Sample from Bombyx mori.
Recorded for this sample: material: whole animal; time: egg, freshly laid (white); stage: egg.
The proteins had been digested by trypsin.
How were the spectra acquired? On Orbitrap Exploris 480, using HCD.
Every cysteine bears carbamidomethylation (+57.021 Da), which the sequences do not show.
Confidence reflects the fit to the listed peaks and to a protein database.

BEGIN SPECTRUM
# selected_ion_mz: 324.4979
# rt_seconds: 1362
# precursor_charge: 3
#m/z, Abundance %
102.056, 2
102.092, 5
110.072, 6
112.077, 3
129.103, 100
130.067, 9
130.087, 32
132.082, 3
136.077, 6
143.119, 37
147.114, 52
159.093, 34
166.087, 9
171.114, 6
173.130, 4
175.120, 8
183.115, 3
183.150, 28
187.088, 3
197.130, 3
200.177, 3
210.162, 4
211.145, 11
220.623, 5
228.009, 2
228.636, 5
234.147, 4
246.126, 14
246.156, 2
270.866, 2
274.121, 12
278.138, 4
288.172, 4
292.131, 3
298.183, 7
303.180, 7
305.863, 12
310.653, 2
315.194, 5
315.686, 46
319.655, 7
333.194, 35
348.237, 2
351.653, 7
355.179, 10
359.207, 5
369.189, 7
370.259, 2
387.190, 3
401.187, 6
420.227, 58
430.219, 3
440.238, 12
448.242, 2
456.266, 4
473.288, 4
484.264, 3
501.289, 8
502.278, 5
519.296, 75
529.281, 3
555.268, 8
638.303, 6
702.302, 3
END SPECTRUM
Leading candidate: GLVM[+15.9949]DHGAR [probable, 90%]
Mods: oxidation on M4
Molecular formula: C39H66N14O13S
Theoretical neutral mass: 970.4654 Da
Precursor error: +6.6 ppm
Matched intensity: 17%
Bond coverage: 7 of 8
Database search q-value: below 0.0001
Protein's organism: Bombyx mori
Neutral mass: 970.472 Da
Fragment matches:
  175.120 y1
  246.156 y2
  303.180 y3
  440.238 y4
  220.623 y4 2+
  555.268 y5
  278.138 y5 2+
  702.302 y6
  351.653 y6 2+
  401.187 y7 2+
  171.114 b2
  638.303 y6-CH4SO
  319.655 y6-CH4SO 2+
  369.189 y7-CH4SO 2+
  143.119 a2
  110.072 imm. H